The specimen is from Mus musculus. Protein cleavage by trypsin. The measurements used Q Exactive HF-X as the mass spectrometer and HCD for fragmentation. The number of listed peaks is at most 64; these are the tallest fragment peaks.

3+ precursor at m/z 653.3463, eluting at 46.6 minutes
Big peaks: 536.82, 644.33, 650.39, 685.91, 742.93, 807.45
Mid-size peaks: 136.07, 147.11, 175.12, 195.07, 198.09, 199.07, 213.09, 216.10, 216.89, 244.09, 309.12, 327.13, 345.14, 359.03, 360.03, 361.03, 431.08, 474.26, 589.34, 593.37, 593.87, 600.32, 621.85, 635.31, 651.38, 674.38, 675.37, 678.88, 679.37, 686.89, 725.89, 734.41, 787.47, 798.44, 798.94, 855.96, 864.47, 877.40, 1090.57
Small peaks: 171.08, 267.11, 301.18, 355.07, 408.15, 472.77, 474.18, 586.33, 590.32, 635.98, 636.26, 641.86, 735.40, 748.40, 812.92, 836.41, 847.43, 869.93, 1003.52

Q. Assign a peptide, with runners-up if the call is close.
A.
* [Acetyl]-STNENANLPAARLNRFK | 99%

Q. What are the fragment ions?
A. y1 = 147.11 | int TN-H2O = 198.09 | b2-H2O = 213.09 | int TN = 216.10 | int NE = 244.09 | b3-H2O = 327.13 | b3 = 345.14 | y9 2+ = 536.82 | y10 2+ = 593.37 | y11 2+ = 650.39 | y12 2+ = 685.91 | y13-NH3 2+ = 734.41 | y13 2+ = 742.93 | y14-H2O 2+ = 798.44 | y14-NH3 2+ = 798.94 | y14 2+ = 807.45 | y15-NH3 2+ = 855.96 | y15 2+ = 864.47

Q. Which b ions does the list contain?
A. b3.